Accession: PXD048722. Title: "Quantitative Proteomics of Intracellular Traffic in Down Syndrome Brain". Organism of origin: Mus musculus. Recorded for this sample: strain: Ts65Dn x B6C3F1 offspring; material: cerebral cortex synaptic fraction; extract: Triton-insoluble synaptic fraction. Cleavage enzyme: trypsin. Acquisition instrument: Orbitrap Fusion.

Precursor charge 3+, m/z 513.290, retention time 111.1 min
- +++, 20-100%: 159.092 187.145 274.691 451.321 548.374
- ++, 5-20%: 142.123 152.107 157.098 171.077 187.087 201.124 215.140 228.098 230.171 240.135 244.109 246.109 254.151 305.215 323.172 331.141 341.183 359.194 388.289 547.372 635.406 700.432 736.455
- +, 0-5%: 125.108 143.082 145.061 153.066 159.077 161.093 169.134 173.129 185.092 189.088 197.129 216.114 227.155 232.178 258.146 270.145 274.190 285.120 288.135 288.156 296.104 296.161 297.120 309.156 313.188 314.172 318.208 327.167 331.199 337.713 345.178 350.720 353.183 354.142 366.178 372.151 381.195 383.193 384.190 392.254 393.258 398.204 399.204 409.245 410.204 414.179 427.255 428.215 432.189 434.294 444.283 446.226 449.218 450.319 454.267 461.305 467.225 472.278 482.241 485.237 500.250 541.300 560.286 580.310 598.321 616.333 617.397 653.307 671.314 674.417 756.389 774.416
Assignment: LTGSLSGWTSPK(+304.21)
Posterior probability: 0.99
Other contenders: none found
PTMs: a TMTpro tag on K12
Chemical formula: C63[13C]7H113N15[15N]2O21
Share of listed intensity explained: 74%
Bond coverage: 8 of 11
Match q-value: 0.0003
Taxon: Mus musculus
Marked peaks: y1 = 451.321, y2 = 548.374, y2++ = 274.691, y3 = 635.406, y3++ = 318.208, y4 = 736.455, b2 = 215.140, b4 = 359.194, b5 = 472.278, b7 = 616.333, y1-NH3 = 434.294, y3-H2O = 617.397, b2-H2O = 197.129, b3-H2O = 254.151, b4-H2O = 341.183, b5-H2O = 454.267, b6-H2O = 541.300, b7-H2O = 598.321, a2 = 187.145, a4 = 331.199, a5 = 444.283, int(GS) = 145.061, int(SP-CO) = 157.098, int(TG) = 159.077, int(TS-CO) = 161.093, int(TS-H2O) = 171.077, int(SL-CO) = 173.129, int(SP) = 185.092, int(TS) = 189.088, int(SL) = 201.124, int(GW-CO) = 216.114, int(TGS-H2O) = 228.098, int(GSL-H2O) = 240.135, int(GW) = 244.109, int(TGS) = 246.109, int(GSL) = 258.146, int(SLS-H2O) = 270.145, int(WT) = 288.135, int(SLS) = 288.156, int(SGW) = 331.141, int(GSLS) = 345.178, int(SGWT) = 432.189, immonium W = 159.092, whole tag = 305.215